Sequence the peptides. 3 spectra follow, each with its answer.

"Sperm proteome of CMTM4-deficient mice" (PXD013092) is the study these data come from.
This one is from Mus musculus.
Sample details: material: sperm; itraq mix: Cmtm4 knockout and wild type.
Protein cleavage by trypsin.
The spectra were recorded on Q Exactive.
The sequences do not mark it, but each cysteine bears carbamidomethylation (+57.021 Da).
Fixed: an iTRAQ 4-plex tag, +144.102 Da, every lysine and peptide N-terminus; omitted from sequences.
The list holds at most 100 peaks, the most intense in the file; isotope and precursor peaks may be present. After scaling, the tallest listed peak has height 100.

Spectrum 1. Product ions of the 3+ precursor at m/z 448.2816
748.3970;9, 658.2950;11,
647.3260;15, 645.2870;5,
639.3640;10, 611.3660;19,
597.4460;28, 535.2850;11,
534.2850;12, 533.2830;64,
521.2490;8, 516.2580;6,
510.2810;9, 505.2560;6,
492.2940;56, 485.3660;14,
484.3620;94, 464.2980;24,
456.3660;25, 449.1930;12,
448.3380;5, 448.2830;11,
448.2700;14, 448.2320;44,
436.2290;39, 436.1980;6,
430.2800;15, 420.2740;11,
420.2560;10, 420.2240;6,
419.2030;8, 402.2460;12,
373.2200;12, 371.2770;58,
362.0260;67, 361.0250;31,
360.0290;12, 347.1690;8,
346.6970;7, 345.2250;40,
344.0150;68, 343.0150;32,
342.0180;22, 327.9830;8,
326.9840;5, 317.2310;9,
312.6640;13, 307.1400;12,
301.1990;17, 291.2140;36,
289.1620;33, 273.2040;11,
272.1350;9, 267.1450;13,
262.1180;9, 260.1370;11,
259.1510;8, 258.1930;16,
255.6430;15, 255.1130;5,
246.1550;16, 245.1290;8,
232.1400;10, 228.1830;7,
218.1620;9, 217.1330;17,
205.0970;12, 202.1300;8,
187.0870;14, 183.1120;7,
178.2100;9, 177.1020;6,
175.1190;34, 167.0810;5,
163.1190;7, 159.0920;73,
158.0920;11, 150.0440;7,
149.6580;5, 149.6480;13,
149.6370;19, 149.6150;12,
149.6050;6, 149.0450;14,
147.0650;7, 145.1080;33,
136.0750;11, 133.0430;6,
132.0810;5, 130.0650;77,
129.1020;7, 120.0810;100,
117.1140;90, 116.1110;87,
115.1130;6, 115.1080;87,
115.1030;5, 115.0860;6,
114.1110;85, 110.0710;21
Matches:
#1 LLILVNPFGGR [0.99]
Mods: only the fixed ones; Error: -1.8 ppm
Ion assignments:
y1	175.12
y2	232.14
y3	289.16
y4	436.23
y5	533.28
y5++	267.15
y6	647.33
b1	258.19
b2	371.28
b3	484.36
b4	597.45
y1-NH3	158.09
y3-NH3	272.14
y4-NH3	419.20
y5-NH3	516.26
a3	456.37
precursor+++	448.28
int(FGG)	262.12
Imm-F	120.08
intact tag	145.11
tag reporter	114.11
tag reporter	115.10
tag reporter	115.11
tag reporter	115.11
tag reporter	116.11
tag reporter	117.11
b3 13C	485.37
y5 13C	534.29

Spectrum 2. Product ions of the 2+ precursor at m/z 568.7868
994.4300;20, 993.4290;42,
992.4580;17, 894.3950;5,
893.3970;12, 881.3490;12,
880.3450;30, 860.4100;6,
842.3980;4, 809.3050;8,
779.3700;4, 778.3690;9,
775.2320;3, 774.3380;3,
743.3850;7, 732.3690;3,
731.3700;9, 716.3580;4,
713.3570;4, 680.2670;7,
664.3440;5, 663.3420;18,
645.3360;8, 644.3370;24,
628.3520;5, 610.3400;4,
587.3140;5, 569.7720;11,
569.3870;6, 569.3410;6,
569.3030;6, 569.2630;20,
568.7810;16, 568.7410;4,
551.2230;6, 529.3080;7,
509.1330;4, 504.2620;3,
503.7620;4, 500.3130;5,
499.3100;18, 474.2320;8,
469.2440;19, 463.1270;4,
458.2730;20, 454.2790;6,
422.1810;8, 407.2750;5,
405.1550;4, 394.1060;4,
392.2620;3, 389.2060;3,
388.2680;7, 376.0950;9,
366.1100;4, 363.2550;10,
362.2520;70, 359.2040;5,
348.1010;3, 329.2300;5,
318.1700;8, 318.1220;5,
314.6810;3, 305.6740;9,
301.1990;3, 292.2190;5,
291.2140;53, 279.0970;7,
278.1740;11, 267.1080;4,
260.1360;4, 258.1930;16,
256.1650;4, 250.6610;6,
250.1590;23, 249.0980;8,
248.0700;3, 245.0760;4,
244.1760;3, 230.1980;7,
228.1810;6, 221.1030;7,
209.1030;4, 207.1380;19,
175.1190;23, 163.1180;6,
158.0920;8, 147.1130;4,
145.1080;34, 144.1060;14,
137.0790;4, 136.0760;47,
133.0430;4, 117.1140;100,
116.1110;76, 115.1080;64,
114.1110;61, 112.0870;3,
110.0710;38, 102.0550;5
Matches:
#1 VDDSSGSIGR [0.90]
Mods: only the fixed ones; Error: -0.1 ppm
Ion assignments:
y1	175.12
y7	663.34
y8	778.37
y9	893.40
b1	244.18
b2	359.20
b3	474.23
y1-NH3	158.09
b7-H2O	774.34
Imm-R-NH3	112.09
intact tag	145.11
tag reporter	114.11
tag reporter	115.11
tag reporter	116.11
tag reporter	117.11
y7 13C	664.34
y8 13C	779.37
y9 13C	894.40

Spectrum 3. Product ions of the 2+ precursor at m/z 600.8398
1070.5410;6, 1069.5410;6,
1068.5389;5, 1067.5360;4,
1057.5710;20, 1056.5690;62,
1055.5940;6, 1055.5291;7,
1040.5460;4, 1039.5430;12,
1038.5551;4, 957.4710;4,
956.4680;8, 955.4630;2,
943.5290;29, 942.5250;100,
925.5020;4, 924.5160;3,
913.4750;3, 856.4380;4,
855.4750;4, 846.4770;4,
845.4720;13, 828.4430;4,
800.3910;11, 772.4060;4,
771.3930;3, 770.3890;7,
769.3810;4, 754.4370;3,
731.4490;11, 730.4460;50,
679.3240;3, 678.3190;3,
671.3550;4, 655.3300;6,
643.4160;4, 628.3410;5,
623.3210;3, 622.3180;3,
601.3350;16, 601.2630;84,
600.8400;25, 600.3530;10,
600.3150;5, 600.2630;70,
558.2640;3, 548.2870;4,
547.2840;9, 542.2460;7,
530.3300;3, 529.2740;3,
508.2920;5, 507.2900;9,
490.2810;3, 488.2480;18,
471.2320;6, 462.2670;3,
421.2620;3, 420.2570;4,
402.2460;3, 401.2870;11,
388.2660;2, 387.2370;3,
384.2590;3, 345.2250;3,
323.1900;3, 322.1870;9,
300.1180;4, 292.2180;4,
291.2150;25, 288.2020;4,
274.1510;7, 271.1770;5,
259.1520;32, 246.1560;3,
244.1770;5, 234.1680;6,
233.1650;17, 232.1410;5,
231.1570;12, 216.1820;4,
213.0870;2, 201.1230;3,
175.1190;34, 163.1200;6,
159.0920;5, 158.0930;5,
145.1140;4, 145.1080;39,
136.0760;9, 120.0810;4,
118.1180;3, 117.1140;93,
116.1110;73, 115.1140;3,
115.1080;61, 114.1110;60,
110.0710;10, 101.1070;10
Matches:
#1 NPDSLELIR [0.99]
Mods: only the fixed ones; Error: +1.5 ppm
Ion assignments:
y1	175.12
y2	288.20
y3	401.29
y4	530.33
y5	643.42
y6	730.45
y7	845.47
y8	942.53
b1	259.15
b3	471.23
b4	558.26
b5	671.36
b6	800.39
b7	913.48
y1-NH3	158.09
y2-NH3	271.18
y3-NH3	384.26
y7-NH3	828.44
y8-H2O	924.52
y8-NH3	925.50
a1	231.16
precursor++	600.84
int(SL)	201.12
int(PD)	213.09
int(PDS)	300.12
int(PDSLE)	542.25
int(PDSLEL)	655.33
intact tag	145.11
tag reporter	114.11
tag reporter	115.11
tag reporter	115.11
tag reporter	116.11
tag reporter	117.11
tag reporter 13C	118.12
y6 13C	731.45
y7 13C	846.48
y8 13C	943.53